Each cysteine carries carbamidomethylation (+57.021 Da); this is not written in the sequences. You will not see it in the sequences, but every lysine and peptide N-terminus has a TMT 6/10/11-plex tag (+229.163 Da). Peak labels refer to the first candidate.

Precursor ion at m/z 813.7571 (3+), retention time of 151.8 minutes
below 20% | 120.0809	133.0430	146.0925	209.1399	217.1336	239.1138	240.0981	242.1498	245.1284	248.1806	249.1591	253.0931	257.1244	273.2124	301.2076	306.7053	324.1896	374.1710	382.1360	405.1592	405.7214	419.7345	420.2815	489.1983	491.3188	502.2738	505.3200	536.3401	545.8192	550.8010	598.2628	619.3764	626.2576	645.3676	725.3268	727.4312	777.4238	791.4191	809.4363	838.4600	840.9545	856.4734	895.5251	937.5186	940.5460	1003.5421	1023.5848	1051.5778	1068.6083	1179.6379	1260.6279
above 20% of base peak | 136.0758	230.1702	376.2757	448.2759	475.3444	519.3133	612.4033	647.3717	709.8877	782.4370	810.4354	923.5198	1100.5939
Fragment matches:
  647.37 b4
  810.44 b5
  376.28 y1
  612.40 y3
  475.34 y2
  136.08 imm. Y
  923.52 b6
  230.17 intact tag
  782.44 a5
  519.31 b3
  1100.59 y7
  448.28 b2
  301.21 b1
  727.43 y4
  1051.58 b7
  217.13 internal PF-CO
  619.38 a4
  856.47 y5
  626.26 internal PFEDH
  550.80 y7++
  306.71 y3++
  273.21 a1
  1179.64 b8
  120.08 imm. F
  133.04 imm. C(cam)
  242.15 internal LQ
  1003.54 y6
  489.20 internal PFED
  257.12 internal QQ
  245.13 internal PF
  420.28 a2
  1260.63 y8
  253.09 internal DH
  502.27 y6++
  895.53 a6
  725.33 internal PFEDHV
  1023.58 a7
  491.32 a3
  405.16 internal CPF
  374.17 internal PFE
  419.73 y5-H2O++
  838.46 y5-H2O
  382.14 internal EDH
Call: AFAQYLQQCPFEDHVK 0.99
PTMs: only the fixed ones
Mass error: +1.5 ppm
Intensity explained: 84%
Bonds covered: 15 of 15
Source protein: Albumin (ALB, P02768)
Residues: 50-65
Organism: Homo sapiens
Precursor neutral mass: 2438.249 Da
Order not fixed by the main ion series: none

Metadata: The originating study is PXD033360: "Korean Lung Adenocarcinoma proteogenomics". Species of origin: Homo sapiens. The sample: material: lung tissue; clinical group: never-smoker lung adenocarcinoma without EGFR or ALK alteration; extract: tryptic peptides, high-pH reversed-phase fraction, global proteome; fraction: 2. The proteins had been digested by trypsin. MS instrument: Q Exactive | fragmentation: HCD.